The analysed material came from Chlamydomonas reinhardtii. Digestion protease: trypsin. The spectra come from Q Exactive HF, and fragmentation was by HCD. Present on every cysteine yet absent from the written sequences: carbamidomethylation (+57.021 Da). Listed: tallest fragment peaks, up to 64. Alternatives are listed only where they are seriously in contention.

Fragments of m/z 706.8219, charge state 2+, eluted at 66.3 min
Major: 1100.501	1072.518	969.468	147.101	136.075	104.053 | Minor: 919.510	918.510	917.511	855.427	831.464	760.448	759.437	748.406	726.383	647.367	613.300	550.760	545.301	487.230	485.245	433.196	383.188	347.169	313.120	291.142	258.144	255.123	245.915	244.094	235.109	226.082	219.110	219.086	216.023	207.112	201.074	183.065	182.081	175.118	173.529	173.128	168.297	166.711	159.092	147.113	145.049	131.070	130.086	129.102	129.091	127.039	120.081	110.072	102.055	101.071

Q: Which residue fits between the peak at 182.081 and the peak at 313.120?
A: Gap 131.039: methionine (M), residue mass 131.040.

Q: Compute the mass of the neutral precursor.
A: M = (m/z − 1.00728) × 2 = 1411.629 Da.

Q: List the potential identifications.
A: RAQEQLENMMY
How sure: very high, 99%
Competing matches: -

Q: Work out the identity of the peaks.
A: 182.081 (y1); 313.120 (y2); 485.245 (b4); 613.300 (b5); 726.383 (b6); 855.427 (b7); 969.468 (b8); 1100.501 (b9); 550.760 (b9++); 1072.518 (a9); 101.071 (imm. Q); 102.055 (imm. E); 104.053 (imm. M); 136.075 (imm. Y)

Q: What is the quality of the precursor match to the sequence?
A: Error +4.8 ppm vs. calculated m/z 706.8185.

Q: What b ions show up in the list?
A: b4, b5, b6, b7, b8 and b9.